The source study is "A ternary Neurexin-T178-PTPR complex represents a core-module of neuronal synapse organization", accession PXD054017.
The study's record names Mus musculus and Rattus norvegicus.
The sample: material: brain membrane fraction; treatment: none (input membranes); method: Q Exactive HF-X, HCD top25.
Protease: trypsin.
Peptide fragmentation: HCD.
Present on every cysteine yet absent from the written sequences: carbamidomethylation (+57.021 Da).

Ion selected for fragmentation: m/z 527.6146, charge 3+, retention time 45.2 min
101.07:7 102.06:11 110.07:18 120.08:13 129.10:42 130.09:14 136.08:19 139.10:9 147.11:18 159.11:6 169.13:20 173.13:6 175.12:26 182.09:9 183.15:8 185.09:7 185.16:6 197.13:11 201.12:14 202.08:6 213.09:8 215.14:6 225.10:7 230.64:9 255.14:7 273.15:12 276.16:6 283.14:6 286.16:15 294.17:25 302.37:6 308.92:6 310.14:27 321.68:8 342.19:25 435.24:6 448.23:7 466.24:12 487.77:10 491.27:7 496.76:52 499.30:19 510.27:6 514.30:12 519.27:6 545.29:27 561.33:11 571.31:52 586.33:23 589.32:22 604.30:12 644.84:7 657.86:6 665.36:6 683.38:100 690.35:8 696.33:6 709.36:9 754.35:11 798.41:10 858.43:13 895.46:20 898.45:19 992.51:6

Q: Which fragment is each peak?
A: [(110.07, "immonium H"), (175.12, "y1"), (185.09, "PS internal"), (202.08, "SGG internal"), (213.09, "PD internal"), (255.14, "y2-NH3"), (286.16, "b5-H2O²⁺"), (294.17, "b2"), (310.14, "PPD internal"), (342.19, "y7²⁺"), (448.23, "y9²⁺"), (496.76, "y10²⁺"), (499.30, "y5"), (561.33, "a5"), (571.31, "b5-H2O"), (586.33, "y6"), (589.32, "b5"), (683.38, "y7"), (798.41, "y8"), (895.46, "y9"), (898.45, "b8"), (992.51, "y10")]

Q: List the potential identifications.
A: RHPPTPPDPSGGLPR
Est. probability: 0.99